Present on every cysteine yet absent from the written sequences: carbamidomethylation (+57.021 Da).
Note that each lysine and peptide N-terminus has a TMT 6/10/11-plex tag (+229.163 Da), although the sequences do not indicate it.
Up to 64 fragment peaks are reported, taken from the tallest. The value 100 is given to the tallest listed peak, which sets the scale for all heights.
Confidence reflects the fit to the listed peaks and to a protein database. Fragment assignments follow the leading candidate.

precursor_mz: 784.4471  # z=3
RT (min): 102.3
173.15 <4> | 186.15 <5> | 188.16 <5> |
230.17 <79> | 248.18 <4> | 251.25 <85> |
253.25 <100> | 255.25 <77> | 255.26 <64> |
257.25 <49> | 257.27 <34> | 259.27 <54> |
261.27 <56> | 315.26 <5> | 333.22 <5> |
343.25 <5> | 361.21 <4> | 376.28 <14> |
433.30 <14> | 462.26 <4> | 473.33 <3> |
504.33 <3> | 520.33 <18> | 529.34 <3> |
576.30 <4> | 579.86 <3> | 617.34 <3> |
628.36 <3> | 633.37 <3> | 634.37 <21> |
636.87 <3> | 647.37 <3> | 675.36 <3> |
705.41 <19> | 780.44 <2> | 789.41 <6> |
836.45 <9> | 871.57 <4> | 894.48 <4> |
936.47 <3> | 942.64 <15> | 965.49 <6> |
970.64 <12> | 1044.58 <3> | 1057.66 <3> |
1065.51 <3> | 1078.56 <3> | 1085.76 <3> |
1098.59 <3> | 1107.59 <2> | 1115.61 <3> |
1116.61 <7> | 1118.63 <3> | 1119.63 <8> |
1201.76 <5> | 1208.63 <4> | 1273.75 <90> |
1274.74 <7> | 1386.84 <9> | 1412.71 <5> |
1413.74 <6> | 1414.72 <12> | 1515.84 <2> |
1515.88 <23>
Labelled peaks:
230.17 tag ion
315.26 a1
343.25 b1
376.28 y1
433.30 y2
520.33 y3
529.34 b6²⁺
579.86 b7²⁺
617.34 y4-NH3
634.37 y4
705.41 y5
836.45 y6
871.57 b4
942.64 a5
965.49 y7
970.64 b5
1078.56 y8
1273.75 b8
1386.84 b9
1515.88 b10
Candidate peptides:
* IKNGVSTDIEMANSGK (confidence 99%)
Mods: only the fixed ones; Elemental formula: C92[13C]12H178N23[15N]3O32S; Precursor error: +2.5 ppm; Explained intensity: 35%; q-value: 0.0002; Protein: Hemicentin (MGAL_10B047027, A0A8B6FU41); Position in protein: 170-185

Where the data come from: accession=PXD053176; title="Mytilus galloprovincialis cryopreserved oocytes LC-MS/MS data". The sample analysed here came from Mytilus galloprovincialis. Protein extraction, acetone precipitation, TCEP reduction, iodoacetamide alkylation, trypsin digestion, TMT10plex labelling, multiplexing and pre-fractionation into 8 fractions; LC-ESI-MS/MS on an LTQ Orbitrap Elite. The sample: material: oocytes; multiplexed conditions: seawater control, DMSO 1.5 M, ethylene glycol 1.5 M, each cryoprotectant with flash freezing or monitored slow freezing; fraction: 6. Proteins were subjected to digestion with trypsin. Which instrument? LTQ Orbitrap Elite.